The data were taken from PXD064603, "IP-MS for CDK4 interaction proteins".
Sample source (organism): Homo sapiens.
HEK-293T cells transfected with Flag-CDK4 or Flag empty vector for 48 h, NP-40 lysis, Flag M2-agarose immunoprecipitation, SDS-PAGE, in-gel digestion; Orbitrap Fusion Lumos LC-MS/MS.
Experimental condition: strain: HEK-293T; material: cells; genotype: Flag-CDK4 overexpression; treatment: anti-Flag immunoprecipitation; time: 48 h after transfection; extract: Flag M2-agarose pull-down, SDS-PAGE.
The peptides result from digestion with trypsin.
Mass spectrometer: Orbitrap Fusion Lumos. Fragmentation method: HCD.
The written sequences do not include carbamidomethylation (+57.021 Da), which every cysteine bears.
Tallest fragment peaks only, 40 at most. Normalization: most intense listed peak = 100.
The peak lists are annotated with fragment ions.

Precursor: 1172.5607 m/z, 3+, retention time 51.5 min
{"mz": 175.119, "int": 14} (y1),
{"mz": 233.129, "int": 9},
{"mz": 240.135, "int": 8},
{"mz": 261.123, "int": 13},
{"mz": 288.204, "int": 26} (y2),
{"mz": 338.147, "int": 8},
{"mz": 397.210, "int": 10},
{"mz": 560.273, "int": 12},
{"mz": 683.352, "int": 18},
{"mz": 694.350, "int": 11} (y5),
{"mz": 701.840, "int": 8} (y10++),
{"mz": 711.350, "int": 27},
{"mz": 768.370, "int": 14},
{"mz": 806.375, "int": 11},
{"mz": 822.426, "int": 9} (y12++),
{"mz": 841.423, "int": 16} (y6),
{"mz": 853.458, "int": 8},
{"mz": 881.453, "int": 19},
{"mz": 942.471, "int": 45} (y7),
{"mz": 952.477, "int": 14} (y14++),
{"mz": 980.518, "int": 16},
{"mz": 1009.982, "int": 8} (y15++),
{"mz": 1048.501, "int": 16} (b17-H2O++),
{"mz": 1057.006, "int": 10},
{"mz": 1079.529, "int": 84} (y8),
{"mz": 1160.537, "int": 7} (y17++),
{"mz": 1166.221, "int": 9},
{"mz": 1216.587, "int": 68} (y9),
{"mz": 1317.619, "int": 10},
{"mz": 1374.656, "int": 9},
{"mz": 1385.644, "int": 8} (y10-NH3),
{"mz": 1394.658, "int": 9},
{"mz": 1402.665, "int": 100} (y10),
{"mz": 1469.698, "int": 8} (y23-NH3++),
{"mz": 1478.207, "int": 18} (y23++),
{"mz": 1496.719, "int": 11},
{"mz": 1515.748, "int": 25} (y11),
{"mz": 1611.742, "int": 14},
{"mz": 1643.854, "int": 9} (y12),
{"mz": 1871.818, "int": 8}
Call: [Acetyl]-YP[Oxidation]IEHGIITNWDDMEKIWHHTFYNELR 35%; another sequence or form 65%